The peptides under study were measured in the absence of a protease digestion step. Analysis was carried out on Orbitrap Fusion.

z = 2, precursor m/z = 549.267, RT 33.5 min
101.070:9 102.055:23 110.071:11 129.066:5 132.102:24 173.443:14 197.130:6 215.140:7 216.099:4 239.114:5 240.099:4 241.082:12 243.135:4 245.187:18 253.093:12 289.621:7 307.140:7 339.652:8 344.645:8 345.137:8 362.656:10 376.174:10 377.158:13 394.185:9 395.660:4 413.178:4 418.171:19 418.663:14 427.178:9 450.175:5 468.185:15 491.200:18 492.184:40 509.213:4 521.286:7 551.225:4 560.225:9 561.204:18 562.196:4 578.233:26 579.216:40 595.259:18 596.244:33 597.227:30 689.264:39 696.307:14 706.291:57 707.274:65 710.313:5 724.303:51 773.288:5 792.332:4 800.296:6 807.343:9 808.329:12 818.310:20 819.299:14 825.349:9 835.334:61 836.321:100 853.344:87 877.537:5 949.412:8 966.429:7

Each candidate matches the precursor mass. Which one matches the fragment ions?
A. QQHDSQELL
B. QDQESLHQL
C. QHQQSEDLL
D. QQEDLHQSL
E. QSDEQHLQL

Answer: A, QQHDSQELL.

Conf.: 99%
Peak annotations: 101.070 -> a1; 102.055 -> Imm-E; 110.071 -> Imm-H; 132.102 -> y1; 215.140 -> internal-EL-28; 216.099 -> internal-SQ; 239.114 -> b2-18; 240.099 -> b2-17; 243.135 -> internal-EL; 245.187 -> y2; 253.093 -> internal-HD; 289.621 -> b5-18^2+; 362.656 -> b6^2+; 376.174 -> b3-18; 377.158 -> b3-17; 394.185 -> b3; 418.171 -> b7-18^2+; 418.663 -> b7-17^2+; 427.178 -> b7^2+; 468.185 -> internal-QHDS; 491.200 -> b4-18; 492.184 -> b4-17; 509.213 -> b4; 578.233 -> b5-18; 579.216 -> b5-17; 596.244 -> b5; 696.307 -> a6; 706.291 -> b6-18; 707.274 -> b6-17; 724.303 -> b6; 825.349 -> a7; 835.334 -> b7-18; 836.321 -> b7-17; 853.344 -> b7; 949.412 -> b8-17; 966.429 -> b8